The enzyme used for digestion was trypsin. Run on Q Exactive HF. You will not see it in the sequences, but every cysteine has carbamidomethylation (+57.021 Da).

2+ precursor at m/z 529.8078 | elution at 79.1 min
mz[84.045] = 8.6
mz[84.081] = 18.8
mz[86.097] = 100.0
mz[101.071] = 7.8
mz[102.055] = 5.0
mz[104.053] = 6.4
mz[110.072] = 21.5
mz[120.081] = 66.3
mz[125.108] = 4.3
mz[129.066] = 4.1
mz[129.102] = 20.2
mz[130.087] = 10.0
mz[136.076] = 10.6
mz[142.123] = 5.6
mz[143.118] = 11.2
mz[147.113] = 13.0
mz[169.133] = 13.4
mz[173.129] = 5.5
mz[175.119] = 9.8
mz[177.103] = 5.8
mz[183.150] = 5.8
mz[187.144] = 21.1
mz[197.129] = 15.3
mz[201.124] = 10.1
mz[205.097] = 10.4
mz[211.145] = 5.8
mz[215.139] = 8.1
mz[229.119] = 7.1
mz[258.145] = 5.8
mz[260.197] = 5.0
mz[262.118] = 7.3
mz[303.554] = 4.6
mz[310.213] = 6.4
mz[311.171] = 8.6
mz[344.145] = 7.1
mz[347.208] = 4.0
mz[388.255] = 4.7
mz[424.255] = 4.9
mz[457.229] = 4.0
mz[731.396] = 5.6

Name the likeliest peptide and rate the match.
LTIDIDLQK (0.99)

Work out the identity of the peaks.
84.05 Q-NH3 immonium
84.08 K-NH3 immonium
86.10 L/I immonium
101.07 Q immonium
129.10 y1-H2O+
130.09 y1-NH3+
147.11 y1+
187.14 a2+
197.13 b2-H2O+
215.14 b2+
258.15 y2-NH3+
310.21 b3-H2O+
344.15 int(DID)
388.26 y3+
457.23 int(IDID)
731.40 y6+